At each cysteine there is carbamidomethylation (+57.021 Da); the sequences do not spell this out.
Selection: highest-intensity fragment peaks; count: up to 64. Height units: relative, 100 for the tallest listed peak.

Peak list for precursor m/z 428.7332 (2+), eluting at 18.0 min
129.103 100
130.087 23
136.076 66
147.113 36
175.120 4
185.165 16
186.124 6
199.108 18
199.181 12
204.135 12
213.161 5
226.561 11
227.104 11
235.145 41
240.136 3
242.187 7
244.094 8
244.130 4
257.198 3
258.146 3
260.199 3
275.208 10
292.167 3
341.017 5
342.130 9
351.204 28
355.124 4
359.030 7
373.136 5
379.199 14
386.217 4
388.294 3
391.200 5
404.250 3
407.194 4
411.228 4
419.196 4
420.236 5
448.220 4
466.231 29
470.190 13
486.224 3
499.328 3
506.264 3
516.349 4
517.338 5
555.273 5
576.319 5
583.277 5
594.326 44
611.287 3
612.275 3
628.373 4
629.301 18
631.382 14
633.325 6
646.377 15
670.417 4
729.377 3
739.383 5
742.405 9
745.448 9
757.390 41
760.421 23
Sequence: VYKDFGK
Probability: 99%
Formula: C41H61N9O11; Monoisotopic mass: 855.4491 Da; Mass error: +3.3 ppm; Backbone bonds with an ion: 6 of 6; Protein's organism: Fervidobacterium pennivorans; Measured neutral mass: 855.452 Da; Order taken from the database: none
Explained peaks:
129.103	y(1)-H2O
130.087	y(1)-NH3
136.076	Imm-Y
147.113	y(1)
186.124	y(2)-H2O
204.135	y(2)
235.145	a(2)
244.130	int KD
292.167	int YK
351.204	y(3)
379.199	y(6)(2+)
391.200	int KDF
407.194	int YKD
448.220	y(4)-H2O
466.231	y(4)
506.264	b(4)
576.319	y(5)-H2O
594.326	y(5)
739.383	y(6)-H2O
757.390	y(6)

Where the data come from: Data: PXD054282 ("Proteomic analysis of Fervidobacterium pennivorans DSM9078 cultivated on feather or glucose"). Origin (species): Fervidobacterium pennivorans DSM 9078. The digest was prepared with trypsin. Tandem mass spectra were obtained on Orbitrap Exploris 480.